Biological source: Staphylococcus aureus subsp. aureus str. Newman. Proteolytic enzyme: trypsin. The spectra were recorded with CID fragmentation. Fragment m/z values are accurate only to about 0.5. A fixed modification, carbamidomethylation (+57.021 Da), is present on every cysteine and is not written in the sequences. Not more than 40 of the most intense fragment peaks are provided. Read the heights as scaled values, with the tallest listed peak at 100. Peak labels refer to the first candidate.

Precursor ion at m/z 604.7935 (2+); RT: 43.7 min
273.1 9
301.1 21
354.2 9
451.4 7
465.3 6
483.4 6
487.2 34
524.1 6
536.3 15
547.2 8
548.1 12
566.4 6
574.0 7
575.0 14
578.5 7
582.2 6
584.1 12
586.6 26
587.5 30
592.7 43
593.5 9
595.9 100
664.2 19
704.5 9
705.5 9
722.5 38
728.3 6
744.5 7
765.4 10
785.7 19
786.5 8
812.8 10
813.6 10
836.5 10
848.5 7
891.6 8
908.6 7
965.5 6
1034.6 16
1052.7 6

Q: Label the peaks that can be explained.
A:
- a(2), 273.1
- b(2), 301.1
- b(3)-H2O, 354.2
- b(4), 487.2
- y(8)++, 536.3
- precursor-H2O++, 595.9
- y(5)-H2O, 704.5
- y(5), 722.5
- b(6), 765.4
- y(7)-NH3, 891.6
- y(7), 908.6
- b(8), 1034.6

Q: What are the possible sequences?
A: HYADDYLRR, probability 99%

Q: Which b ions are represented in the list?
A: b2, b4, b6 and b8.

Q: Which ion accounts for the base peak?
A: At m/z 595.9 the ion is precursor-H2O++, which denotes the whole peptide after loss of water.

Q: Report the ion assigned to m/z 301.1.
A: It is b(2) at m/z 301.1: the first 2 residues (HY), charge 1+.

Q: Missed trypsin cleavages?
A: The missed-cleavage count is 1, with no cut after R8.